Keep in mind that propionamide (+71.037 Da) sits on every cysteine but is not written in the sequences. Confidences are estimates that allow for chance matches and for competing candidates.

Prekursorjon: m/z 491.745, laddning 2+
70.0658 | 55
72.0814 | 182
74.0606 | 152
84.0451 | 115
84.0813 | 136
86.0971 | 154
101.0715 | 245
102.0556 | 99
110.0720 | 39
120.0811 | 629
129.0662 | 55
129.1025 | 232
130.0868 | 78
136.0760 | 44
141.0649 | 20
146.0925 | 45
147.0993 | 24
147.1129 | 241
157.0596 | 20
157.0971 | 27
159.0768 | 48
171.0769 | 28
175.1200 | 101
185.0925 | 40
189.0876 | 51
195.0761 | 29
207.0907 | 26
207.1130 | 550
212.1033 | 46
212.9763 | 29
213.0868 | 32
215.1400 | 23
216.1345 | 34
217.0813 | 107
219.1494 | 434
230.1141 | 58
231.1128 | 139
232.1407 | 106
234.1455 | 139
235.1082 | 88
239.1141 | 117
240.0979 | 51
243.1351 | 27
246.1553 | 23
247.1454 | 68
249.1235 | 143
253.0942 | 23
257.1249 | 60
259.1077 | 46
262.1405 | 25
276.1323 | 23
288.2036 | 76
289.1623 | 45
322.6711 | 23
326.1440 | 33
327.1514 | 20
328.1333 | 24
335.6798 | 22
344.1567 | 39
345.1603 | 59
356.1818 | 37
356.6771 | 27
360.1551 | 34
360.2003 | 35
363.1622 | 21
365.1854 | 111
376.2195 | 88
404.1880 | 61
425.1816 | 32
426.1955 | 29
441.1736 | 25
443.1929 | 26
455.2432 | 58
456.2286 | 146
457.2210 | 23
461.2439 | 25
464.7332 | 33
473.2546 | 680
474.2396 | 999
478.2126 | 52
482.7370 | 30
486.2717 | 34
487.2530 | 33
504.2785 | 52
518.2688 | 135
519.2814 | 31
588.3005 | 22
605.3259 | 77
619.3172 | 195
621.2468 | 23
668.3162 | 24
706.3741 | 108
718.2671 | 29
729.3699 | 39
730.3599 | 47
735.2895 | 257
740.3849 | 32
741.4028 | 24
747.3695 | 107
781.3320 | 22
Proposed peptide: EFTTQTQK
Confidence in the match: 0.99
Formula: C42H67N11O16 | Calculated monoisotopic mass: 981.4767 Da | Bond coverage: 5 of 7 | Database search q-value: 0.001 | Protein's organism: Bos taurus
Annotation:
147.1129: y1 +K
376.2195: y3 +TQ
504.2785: y4 +Q
605.3259: y5 +T
706.3741: y6 +T
129.1025: y1-H2O
130.0868: y1-NH3
486.2717: y4-H2O
487.2530: y4-NH3
588.3005: y5-NH3
259.1077: b2-H2O
360.1551: b3-H2O
102.0556: a1
249.1235: a2
482.7370: parent-H2O 2+
74.0606: Imm-T
84.0451: Imm-E-H2O
84.0813: Imm-K-NH3
101.0715: Imm-Q
120.0811: Imm-F

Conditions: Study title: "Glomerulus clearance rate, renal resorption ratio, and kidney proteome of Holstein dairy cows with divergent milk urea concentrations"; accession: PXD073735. The sample is from Bos taurus. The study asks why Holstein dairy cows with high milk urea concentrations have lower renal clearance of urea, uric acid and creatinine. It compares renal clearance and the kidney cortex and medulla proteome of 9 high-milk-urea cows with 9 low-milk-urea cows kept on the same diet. Recorded for this sample: strain: German Holstein; material: kidney cortex and medulla; medium: total mixed ration, 15% crude protein. Proteins were digested with trypsin. Instrument for these spectra: Q Exactive HF.